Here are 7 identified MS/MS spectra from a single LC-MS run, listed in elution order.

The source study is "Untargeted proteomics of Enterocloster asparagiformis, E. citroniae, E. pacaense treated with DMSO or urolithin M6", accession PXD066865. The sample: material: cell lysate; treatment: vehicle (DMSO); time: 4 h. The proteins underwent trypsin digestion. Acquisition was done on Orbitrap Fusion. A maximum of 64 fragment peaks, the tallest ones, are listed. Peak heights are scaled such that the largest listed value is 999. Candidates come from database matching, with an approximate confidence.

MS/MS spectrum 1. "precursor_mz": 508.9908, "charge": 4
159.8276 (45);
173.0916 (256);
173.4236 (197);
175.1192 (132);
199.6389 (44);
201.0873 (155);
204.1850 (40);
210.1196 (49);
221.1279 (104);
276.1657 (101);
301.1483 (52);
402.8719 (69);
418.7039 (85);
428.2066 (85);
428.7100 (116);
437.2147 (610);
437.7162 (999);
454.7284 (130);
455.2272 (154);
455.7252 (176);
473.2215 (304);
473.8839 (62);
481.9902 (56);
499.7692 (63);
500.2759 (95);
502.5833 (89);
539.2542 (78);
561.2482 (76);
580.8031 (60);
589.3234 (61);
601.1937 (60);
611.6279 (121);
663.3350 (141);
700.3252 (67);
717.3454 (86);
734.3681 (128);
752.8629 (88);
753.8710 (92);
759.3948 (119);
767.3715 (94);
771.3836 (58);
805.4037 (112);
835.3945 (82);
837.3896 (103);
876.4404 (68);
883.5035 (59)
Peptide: AEAGAEAGKDAGEAAADSGEKK, highly likely
Calculated mass: 2031.9345 Da | Share of listed intensity explained: 22% | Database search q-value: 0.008 | Order not fixed by the main ion series: A1-E2, A3-E6, G8-E13, D17-K22
Peak annotations:
663.3350,y6
734.3681,y7
805.4037,y8
876.4404,y9
717.3454,y15++
752.8629,y16++
611.6279,y20+++
201.0873,b2
767.3715,b9-H2O
173.0916,a2
301.1483,int. GKD

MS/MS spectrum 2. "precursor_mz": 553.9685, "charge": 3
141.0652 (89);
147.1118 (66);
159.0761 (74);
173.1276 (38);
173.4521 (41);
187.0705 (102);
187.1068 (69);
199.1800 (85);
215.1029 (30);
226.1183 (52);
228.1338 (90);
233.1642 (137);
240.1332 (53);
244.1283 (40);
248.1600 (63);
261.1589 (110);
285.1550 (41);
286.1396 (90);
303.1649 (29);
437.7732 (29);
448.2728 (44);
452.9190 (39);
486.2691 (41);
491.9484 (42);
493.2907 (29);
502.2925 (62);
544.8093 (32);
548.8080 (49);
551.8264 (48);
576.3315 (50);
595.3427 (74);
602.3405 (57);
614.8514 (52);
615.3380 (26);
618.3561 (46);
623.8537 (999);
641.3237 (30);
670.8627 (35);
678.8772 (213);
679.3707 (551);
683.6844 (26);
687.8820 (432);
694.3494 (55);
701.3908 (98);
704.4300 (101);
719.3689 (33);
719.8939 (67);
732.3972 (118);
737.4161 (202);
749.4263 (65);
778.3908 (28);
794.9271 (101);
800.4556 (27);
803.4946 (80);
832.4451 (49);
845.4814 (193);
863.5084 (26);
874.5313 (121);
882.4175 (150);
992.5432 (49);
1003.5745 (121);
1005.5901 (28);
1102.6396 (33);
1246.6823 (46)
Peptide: ADVQGSVEAVKQSLTK, almost certain
Calculated mass: 1658.8839 Da | Share of listed intensity explained: 69% | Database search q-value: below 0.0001 | Order not fixed by the main ion series: S13-L14
Peak annotations:
147.1118,y1
248.1600,y2
448.2728,y4
576.3315,y5
704.4300,y6
803.4946,y7
874.5313,y8
437.7732,y8++
1003.5745,y9
502.2925,y9++
1102.6396,y10
551.8264,y10++
595.3427,y11++
1246.6823,y12
623.8537,y12++
687.8820,y13++
737.4161,y14++
491.9484,y14+++
794.9271,y15++
187.0705,b2
286.1396,b3
493.2907,y9-H2O++
614.8514,y12-H2O++
615.3380,y12-NH3++
678.8772,y13-H2O++
679.3707,y13-NH3++
641.3237,b13-H2O++
159.0761,a2
187.1068,int. SV
215.1029,int. DV
226.1183,int. GSV-H2O
228.1338,int. VQ
244.1283,int. GSV
285.1550,int. VQG

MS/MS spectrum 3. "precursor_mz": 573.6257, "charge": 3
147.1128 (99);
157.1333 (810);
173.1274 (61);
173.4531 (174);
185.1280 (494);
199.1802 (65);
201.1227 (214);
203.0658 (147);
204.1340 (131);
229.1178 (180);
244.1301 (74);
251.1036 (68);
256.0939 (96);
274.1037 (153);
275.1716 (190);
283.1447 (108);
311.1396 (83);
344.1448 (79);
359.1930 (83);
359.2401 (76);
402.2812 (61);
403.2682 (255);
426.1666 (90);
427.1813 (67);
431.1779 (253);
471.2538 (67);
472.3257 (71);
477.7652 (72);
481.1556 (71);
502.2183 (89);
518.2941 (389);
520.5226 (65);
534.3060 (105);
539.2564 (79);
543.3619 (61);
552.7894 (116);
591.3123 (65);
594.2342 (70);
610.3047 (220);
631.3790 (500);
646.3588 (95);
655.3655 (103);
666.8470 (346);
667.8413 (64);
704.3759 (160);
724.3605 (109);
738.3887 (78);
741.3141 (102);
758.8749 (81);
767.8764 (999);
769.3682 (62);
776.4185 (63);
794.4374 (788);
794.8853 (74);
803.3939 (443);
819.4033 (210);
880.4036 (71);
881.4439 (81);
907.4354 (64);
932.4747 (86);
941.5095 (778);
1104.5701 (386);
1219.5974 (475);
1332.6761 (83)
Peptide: LASDIDYFYLDKAGK, almost certain
Calculated mass: 1717.8563 Da | Share of listed intensity explained: 78% | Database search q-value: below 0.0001 | Order not fixed by the main ion series: none
Peak annotations:
147.1128,y1
204.1340,y2
275.1716,y3
403.2682,y4
518.2941,y5
631.3790,y6
794.4374,y7
941.5095,y8
471.2538,y8++
1104.5701,y9
552.7894,y9++
1219.5974,y10
610.3047,y10++
1332.6761,y11
666.8470,y11++
724.3605,y12++
767.8764,y13++
803.3939,y14++
185.1280,b2
758.8749,y13-H2O++
794.8853,y14-NH3++
157.1333,a2
201.1227,int. DI-CO
203.0658,int. SD
229.1178,int. DI
244.1301,int. DK
256.0939,int. ASD-H2O
274.1037,int. ASD
283.1447,int. YF-CO
311.1396,int. YF
344.1448,int. DID
426.1666,int. DYF
431.1779,int. SDID

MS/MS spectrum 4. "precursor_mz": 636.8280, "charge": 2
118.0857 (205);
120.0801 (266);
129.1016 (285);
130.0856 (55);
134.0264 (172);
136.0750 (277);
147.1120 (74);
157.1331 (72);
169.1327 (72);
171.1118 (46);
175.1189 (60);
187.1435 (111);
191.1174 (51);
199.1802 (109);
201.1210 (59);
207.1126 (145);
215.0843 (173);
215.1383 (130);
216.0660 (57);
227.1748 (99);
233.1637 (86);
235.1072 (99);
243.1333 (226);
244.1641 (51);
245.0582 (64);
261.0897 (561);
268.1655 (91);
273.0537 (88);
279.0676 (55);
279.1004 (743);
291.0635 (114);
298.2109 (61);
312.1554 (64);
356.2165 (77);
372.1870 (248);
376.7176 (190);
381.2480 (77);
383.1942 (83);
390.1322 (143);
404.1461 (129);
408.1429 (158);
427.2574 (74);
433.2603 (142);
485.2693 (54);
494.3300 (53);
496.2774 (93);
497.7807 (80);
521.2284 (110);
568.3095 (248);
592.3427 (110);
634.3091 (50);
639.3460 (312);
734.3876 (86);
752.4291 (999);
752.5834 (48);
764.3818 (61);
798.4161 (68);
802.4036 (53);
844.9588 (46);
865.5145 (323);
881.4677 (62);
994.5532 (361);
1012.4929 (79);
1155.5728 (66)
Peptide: AGKDPVALLEC[+58.0055]V, highly likely
Peak annotations:
118.0857,y1
279.1004,y2
408.1429,y3
521.2284,y4
634.3091,y5
372.1870,b4
568.3095,b6
639.3460,b7
752.4291,b8
376.7176,b8++
865.5145,b9
433.2603,b9++
994.5532,b10
497.7807,b10++
1155.5728,b11
261.0897,y2-H2O
390.1322,y3-H2O
171.1118,int. VA
199.1802,int. LL-CO
215.1383,int. LE-CO
227.1748,int. LL
243.1333,int. LE
268.1655,int. PVA
273.0537,int. EC[+58.0055]-H2O
291.0635,int. EC[+58.0055]
298.2109,int. ALL
312.1554,int. DPV
356.2165,int. LLE
381.2480,int. PVAL
383.1942,int. DPVA
404.1461,int. LEC[+58.0055]
427.2574,int. ALLE
494.3300,int. PVALL

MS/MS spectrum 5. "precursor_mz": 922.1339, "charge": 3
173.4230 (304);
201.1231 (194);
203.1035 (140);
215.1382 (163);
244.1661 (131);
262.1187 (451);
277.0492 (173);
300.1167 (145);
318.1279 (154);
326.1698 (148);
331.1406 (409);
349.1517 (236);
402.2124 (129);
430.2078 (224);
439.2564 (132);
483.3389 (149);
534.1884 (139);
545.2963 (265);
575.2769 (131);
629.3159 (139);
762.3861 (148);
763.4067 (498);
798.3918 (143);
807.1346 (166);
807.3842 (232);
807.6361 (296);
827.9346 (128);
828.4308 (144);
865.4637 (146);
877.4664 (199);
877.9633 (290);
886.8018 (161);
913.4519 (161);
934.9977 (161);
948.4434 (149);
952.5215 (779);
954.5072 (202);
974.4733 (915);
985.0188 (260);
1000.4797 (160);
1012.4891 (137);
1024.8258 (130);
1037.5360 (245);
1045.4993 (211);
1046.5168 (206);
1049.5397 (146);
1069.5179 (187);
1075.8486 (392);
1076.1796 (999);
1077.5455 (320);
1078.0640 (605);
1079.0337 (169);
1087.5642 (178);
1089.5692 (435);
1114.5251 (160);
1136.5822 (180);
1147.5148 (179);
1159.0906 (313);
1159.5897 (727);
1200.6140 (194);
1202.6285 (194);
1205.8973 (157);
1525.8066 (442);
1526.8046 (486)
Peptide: FNSVYGETLVEPDILLPDNKAC[+58.0055]LR, highly likely
Peak annotations:
762.3861,y6
974.4733,y8
1087.5642,y9
1525.8066,y13
763.4067,y13++
827.9346,y14++
877.4664,y15++
1159.0906,y20++
262.1187,b2
349.1517,b3
331.1406,b3-H2O
430.2078,b4-H2O
326.1698,int. VEP
439.2564,int. LVEP
828.4308,y14++ 13C
877.9633,y15++ 13C
1159.5897,y20++ 13C
1526.8046,y13 13C

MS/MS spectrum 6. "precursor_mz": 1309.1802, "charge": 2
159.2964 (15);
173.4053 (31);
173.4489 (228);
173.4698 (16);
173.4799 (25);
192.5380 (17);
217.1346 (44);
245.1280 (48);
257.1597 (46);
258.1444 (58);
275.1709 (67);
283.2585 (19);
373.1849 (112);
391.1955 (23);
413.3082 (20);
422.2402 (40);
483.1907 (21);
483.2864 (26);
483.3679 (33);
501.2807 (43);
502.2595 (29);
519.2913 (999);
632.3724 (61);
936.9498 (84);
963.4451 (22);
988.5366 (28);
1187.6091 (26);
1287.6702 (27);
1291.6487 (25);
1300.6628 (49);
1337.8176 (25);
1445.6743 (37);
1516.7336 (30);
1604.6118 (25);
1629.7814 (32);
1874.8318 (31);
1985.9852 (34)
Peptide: MILSETVEQREEALNELIPFQK, highly likely
Calculated mass: 2616.3469 Da | Share of listed intensity explained: 73% | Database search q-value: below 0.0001 | Order not fixed by the main ion series: M1-I2, L3-R10, N15-E16, Q21-K22
Peak annotations:
275.1709,y2
422.2402,y3
519.2913,y4
632.3724,y5
988.5366,y8
245.1280,b2
1187.6091,b10
1445.6743,b12
1516.7336,b13
936.9498,b16++
1985.9852,b17
257.1597,y2-H2O
258.1444,y2-NH3
501.2807,y4-H2O
502.2595,y4-NH3
217.1346,a2
1300.6628,precursor-NH3++
373.1849,int. PFQ

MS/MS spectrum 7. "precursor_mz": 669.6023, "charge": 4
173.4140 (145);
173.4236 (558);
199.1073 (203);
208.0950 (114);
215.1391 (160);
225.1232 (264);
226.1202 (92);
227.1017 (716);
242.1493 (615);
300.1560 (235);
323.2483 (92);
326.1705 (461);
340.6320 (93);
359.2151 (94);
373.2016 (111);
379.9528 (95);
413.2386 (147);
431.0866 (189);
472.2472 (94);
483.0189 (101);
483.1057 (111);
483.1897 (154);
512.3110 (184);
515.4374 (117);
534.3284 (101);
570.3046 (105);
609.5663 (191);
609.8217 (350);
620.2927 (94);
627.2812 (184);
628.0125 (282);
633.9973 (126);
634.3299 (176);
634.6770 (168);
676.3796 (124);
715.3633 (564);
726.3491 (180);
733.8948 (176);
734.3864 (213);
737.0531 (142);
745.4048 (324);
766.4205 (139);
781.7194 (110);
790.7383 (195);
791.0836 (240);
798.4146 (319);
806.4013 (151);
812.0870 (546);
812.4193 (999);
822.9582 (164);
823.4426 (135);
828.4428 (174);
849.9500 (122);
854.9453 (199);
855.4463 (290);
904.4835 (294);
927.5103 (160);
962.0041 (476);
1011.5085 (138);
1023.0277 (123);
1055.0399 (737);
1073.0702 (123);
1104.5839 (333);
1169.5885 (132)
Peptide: LQPEVWDVLEDVIKEHPVM[Oxidation]LNR, almost certain
Calculated mass: 2674.3789 Da | Share of listed intensity explained: 48% | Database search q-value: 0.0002 | Order not fixed by the main ion series: L1-Q2, P3-E4, V12-I13, E15-H16, P17-R22
Peak annotations:
745.4048,y6
373.2016,y6++
1011.5085,y8
570.3046,y9++
676.3796,y11++
733.8948,y12++
798.4146,y13++
854.9453,y14++
904.4835,y15++
962.0041,y16++
1055.0399,y17++
1104.5839,y18++
812.0870,y20+++
242.1493,b2
766.4205,y13-CH4SO++
822.9582,y14-CH4SO++
225.1232,b2-NH3
326.1705,int. PEV
627.2812,int. PEVWD
726.3491,int. PEVWDV
812.4193,y20+++ 13C
855.4463,y14++ 13C